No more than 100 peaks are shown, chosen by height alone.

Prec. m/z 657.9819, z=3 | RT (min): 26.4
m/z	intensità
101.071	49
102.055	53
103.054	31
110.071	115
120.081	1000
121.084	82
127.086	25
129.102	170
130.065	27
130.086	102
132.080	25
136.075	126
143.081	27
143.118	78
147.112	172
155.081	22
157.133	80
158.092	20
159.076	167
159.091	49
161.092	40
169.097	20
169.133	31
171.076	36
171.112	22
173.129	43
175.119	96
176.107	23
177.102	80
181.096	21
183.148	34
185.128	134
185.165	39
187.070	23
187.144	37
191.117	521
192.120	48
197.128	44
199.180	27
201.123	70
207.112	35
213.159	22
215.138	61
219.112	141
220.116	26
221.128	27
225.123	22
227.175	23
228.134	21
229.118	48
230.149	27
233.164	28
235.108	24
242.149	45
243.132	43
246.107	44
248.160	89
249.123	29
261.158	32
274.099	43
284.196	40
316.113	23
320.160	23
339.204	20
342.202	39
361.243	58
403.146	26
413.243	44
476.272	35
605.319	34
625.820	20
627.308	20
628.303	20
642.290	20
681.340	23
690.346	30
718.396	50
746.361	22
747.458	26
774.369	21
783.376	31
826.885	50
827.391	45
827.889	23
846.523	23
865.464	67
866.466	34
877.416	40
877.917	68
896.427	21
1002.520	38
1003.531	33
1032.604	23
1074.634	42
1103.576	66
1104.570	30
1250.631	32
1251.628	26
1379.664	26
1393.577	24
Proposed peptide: AFTSE[Carbamidomethyl]EFTHFLEDLTK, 80%; AFTSEE[Carbamidomethyl]FTHFLEDLTK, 5%
Too few site-determining ions to place the modification firmly.
Fragment assignments for the first candidate: 102.055 immonium E, 110.071 immonium H, 120.081 immonium F, 121.084 immonium F isotope, 129.102 y1-H2O, 130.086 y1-NH3, 147.112 y1, 187.144 int LT-CO, 191.117 a2, 192.120 a2 isotope, 197.128 int LT-H2O, 201.123 int DL-CO, 215.138 int LT, 219.112 b2, 220.116 b2 isotope, 221.128 int FT-CO, 225.123 int LE-H2O, 229.118 int DL, 230.149 y2-H2O, 233.164 int FL-CO, 243.132 int LE, 248.160 y2, 249.123 int FT, 261.158 int FL, 316.113 int E[Carbamidomethyl]E, 320.160 b3, 361.243 y3, 403.146 int SE[Carbamidomethyl]E, 476.272 y4, 605.319 y5, 625.820 y10++, 681.340 y11-H2O++, 690.346 y11++, 718.396 y6, 774.369 y12-H2O++, 783.376 y12++, 826.885 y13++, 827.391 y13++ isotope, 827.889 y13++ 2nd isotope, 865.464 y7, 866.466 y7 isotope, 877.416 y14++, 877.917 y14++ isotope, 1002.520 y8, 1003.531 y8 isotope, 1103.576 y9, 1104.570 y9 isotope, 1250.631 y10, 1251.628 y10 isotope, 1379.664 y11

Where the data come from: Protease: trypsin. Spectra were acquired by HCD fragmentation; the instrument was Q Exactive HF.